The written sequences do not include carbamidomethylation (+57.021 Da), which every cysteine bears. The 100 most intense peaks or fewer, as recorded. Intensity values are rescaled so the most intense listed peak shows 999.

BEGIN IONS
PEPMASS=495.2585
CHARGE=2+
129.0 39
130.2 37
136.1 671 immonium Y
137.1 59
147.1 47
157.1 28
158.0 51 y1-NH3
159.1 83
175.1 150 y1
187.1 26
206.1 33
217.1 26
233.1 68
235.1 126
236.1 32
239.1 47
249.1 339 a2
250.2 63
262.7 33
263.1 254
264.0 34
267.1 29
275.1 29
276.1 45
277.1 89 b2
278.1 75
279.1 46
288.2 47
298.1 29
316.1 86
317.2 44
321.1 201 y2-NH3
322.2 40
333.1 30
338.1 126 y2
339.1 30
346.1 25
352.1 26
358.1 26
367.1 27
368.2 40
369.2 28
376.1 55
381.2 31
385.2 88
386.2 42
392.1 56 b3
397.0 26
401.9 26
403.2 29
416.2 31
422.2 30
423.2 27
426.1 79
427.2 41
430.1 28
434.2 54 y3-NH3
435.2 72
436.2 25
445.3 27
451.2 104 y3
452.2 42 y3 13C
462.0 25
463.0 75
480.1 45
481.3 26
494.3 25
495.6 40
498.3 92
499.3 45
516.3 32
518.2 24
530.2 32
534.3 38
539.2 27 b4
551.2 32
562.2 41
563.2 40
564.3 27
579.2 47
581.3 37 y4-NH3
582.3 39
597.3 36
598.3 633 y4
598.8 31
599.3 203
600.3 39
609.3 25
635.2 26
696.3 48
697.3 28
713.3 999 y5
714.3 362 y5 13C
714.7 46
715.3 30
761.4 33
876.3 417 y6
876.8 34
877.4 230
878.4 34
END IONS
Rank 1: LYDFIYR (0.99)
Precursor error: +0.6 ppm
Bonds covered: 6 of 6
Precursor neutral mass: 988.502 Da
Stretches of unproven order: none

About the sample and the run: The biological source of the sample is Trichodesmium erythraeum IMS101. The sample: strain: IMS101. The protease used was trypsin. MS/MS acquired on Orbitrap Fusion. The fragment scans are low resolution (about ±0.5 m/z).